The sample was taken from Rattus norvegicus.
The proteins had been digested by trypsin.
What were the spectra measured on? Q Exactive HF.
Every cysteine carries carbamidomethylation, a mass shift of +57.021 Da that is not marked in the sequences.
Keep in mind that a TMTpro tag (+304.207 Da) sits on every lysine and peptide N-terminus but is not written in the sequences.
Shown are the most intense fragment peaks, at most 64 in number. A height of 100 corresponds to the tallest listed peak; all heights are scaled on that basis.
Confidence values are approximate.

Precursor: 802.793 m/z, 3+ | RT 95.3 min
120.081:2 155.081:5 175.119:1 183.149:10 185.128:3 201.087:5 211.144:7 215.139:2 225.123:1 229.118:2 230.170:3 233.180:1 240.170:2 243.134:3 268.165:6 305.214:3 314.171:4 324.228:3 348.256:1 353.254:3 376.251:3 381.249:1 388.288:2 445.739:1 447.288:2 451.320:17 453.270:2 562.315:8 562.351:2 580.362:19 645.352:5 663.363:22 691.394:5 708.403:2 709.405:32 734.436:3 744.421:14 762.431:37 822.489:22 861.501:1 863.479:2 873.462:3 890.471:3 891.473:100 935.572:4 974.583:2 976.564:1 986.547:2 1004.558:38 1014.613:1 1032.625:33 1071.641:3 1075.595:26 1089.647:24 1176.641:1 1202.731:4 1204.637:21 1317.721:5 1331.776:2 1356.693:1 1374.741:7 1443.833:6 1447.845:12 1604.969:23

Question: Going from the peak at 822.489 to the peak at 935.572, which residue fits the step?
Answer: Measured gap 113.083 versus residue mass 113.084: a match to leucine or isoleucine (L/I).

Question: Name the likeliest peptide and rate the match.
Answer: AADTVELAELGPLLEEK
Estimated probability: 99%

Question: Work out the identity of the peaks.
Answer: b6+ 891.473; b7+ 1004.558; b5+ 762.431; y6+ 1032.625; y3+ 709.405; b8+ 1075.595; y7+ 1089.647; y4+ 822.489; b4+ 663.363; b9+ 1204.637; y2+ 580.362; y1+ 451.320; b5-H2O+ 744.421; int. PL-CO 183.149; b3+ 562.315; int. PL 211.144; b11+ 1374.741; int. LGP 268.165; b4-H2O+ 645.352; b10+ 1317.721; int. AE 201.087; y3-H2O+ 691.394; int. GP 155.081; y5+ 935.572; int. ELA 314.171; y8+ 1202.731; b6-H2O+ 873.462; tag ion 305.214; b1+ 376.251; int. EL 243.134; a5+ 734.436; int. LA 185.128; y7-H2O+ 1071.641; int. PLL 324.228; a6+ 863.479; int. EL-CO 215.139; int. VE 229.118; y2-H2O+ 562.351; b2+ 447.288; int. PLLE 453.270; b7-H2O+ 986.547; y9+ 1331.776; int. EL-H2O 225.123; a7+ 976.564; a1+ 348.256; a9+ 1176.641; int. LGPL 381.249; y6-H2O+ 1014.613